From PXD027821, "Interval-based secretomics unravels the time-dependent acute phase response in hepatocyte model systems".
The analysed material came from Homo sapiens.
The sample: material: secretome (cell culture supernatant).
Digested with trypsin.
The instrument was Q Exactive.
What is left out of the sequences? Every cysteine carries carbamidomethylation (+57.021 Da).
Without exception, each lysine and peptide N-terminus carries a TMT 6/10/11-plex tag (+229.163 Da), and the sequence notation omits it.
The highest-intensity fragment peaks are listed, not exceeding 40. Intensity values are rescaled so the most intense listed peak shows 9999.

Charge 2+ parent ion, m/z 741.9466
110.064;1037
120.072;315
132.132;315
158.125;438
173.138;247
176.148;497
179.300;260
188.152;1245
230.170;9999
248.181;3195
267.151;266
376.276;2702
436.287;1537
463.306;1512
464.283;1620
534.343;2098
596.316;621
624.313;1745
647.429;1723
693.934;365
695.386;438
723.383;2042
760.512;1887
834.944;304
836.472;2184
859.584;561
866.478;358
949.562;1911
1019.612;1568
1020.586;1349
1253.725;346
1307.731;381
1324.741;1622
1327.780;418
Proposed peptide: PHCVLLASK (prob. 99%)
Chemical formula: C61[13C]8H117N15[15N]2O16S | Theoretical neutral mass: 1481.8794 Da | Matched intensity: 71% | Protein: Peripheral plasma membrane protein CASK (CASK, O14936)
Annotated peaks: 230.170 (tag ion) | 376.276 (y1) | 436.287 (a2) | 463.306 (y2) | 464.283 (b2) | 534.343 (y3) | 596.316 (a3) | 624.313 (b3) | 647.429 (y4) | 695.386 (a4) | 723.383 (b4) | 760.512 (y5) | 836.472 (b5) | 859.584 (y6) | 1019.612 (y7) | 1020.586 (b7)